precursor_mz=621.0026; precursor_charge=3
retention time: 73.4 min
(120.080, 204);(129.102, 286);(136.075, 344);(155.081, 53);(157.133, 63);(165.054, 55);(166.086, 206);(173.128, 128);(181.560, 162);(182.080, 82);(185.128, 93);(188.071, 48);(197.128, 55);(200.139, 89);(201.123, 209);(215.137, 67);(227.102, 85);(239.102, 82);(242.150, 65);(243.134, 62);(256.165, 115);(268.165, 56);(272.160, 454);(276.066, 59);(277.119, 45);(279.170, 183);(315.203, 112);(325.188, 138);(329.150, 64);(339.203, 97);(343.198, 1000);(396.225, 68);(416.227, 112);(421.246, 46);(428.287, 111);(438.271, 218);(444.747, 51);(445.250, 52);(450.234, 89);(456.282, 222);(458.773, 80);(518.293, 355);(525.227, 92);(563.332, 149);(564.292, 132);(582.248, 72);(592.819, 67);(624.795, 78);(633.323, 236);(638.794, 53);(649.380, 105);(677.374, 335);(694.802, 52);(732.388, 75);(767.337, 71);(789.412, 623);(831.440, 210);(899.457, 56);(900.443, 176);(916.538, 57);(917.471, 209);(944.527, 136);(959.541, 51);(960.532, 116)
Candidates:
1. LQQHGIPGLQGVDTREL (high, 99%)
PTMs: none
Calculated monoisotopic mass: 1859.9854 Da
Matched intensity: 36%
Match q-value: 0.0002
From protein: Multifunctional protein CAD (CAD, P27708)
Location: 108-124
Taxon: Homo sapiens
Neutral mass: 1859.986 Da
Ion assignments:
(120.080, 204) ?;(129.102, 286) ?;(136.075, 344) ?;(155.081, 53) ?;(157.133, 63) ?;(165.054, 55) ?;(166.086, 206) ?;(173.128, 128) ?;(181.560, 162) ?;(182.080, 82) ?;(185.128, 93) ?;(188.071, 48) ?;(197.128, 55) ?;(200.139, 89) ?;(201.123, 209) ?;(215.137, 67) ?;(227.102, 85) ?;(239.102, 82) ?;(242.150, 65) b2;(243.134, 62) y2-H2O;(256.165, 115) ?;(268.165, 56) internal-GIP;(272.160, 454) ?;(276.066, 59) ?;(277.119, 45) ?;(279.170, 183) ?;(315.203, 112) ?;(325.188, 138) internal-GIPG;(329.150, 64) ?;(339.203, 97) ?;(343.198, 1000) ?;(396.225, 68) internal-PGLQ;(416.227, 112) b8++;(421.246, 46) ?;(428.287, 111) ?;(438.271, 218) ?;(444.747, 51) ?;(445.250, 52) ?;(450.234, 89) y8-H2O++;(456.282, 222) ?;(458.773, 80) ?;(518.293, 355) y4;(525.227, 92) ?;(563.332, 149) ?;(564.292, 132) b5;(582.248, 72) ?;(592.819, 67) y11++;(624.795, 78) ?;(633.323, 236) y5;(638.794, 53) ?;(649.380, 105) a6;(677.374, 335) b6;(694.802, 52) ?;(732.388, 75) y6;(767.337, 71) ?;(789.412, 623) y7;(831.440, 210) b8;(899.457, 56) y8-H2O;(900.443, 176) y8-NH3;(916.538, 57) a9;(917.471, 209) y8;(944.527, 136) b9;(959.541, 51) ?;(960.532, 116) ?

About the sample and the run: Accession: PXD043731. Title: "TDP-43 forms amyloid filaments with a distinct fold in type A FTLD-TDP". Material from Homo sapiens was analysed. Digestion of the proteins employed chymotrypsin. Which instrument and fragmentation? Orbitrap Eclipse and HCD.